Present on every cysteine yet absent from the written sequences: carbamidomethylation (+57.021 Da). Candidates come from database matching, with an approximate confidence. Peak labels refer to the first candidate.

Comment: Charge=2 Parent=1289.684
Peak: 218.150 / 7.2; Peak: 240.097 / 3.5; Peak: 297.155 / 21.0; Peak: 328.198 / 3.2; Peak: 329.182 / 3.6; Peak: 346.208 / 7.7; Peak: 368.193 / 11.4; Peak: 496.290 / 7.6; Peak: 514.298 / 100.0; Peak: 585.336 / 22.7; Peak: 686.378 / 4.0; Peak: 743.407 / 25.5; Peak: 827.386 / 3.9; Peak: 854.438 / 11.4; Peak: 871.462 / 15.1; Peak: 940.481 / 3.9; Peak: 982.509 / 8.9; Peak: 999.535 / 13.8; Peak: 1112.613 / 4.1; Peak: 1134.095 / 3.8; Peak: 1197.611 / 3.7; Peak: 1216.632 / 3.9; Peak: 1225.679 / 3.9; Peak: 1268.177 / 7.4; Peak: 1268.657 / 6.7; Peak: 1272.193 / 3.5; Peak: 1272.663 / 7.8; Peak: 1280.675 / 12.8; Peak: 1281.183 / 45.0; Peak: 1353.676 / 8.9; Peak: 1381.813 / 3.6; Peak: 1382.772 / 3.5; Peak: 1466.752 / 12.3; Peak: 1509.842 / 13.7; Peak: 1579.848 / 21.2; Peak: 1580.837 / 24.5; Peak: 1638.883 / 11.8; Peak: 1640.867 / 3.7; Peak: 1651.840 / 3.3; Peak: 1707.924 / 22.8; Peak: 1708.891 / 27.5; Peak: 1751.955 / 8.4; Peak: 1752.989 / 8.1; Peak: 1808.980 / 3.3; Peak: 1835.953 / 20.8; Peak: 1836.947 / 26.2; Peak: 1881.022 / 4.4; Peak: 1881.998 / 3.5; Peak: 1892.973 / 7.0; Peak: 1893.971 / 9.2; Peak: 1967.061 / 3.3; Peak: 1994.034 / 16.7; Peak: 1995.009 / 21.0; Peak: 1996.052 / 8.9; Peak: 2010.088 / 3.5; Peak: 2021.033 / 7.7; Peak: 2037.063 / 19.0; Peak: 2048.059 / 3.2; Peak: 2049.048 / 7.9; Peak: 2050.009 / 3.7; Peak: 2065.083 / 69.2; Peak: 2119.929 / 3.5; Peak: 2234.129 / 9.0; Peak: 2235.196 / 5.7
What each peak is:
ion	m/z
y2	218.150
y3	346.208
y5	514.298
y6	585.336
y7	686.378
y8	743.407
y9	871.462
y10	999.535
y11	1112.613
y12	1225.679
y13	1381.813
y14	1509.842
y15	1638.883
y16	1751.955
y17	1881.022
y21++	1197.611
b7	827.386
b8	940.481
b11	1353.676
b12	1466.752
b13	1579.848
b14	1707.924
b14++	854.438
b15	1835.953
b16	1892.973
b17	1994.034
b18	2065.083
b22++	1216.632
y3-H2O	328.198
y3-NH3	329.182
y10-NH3	982.509
b18-NH3	2048.059
a18	2037.063
prec-H2O++	1280.675
prec-NH3++	1281.183
PAQ internal	297.155
APAQ internal	368.193
b15 iso1	1836.947
b16 iso1	1893.971
Assignment: ALQQEQEIEQRLLQQGTAPAQAK
P(correct): 99%
Modifications: none; Molecular formula: C109H184N34O38; Calculated mass: 2577.3511 Da; From protein: Transcriptional repressor p66-alpha (GATAD2A, Q86YP4); Location: 465-487

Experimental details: Sample origin: Homo sapiens. Sample conditions: strain: U2OS; treatment: hydroxyurea; time: 24 h; extract: His10-SUMO-2 conjugate purification (denaturing). Proteolysis: trypsin. The peptide ions were fragmented by HCD.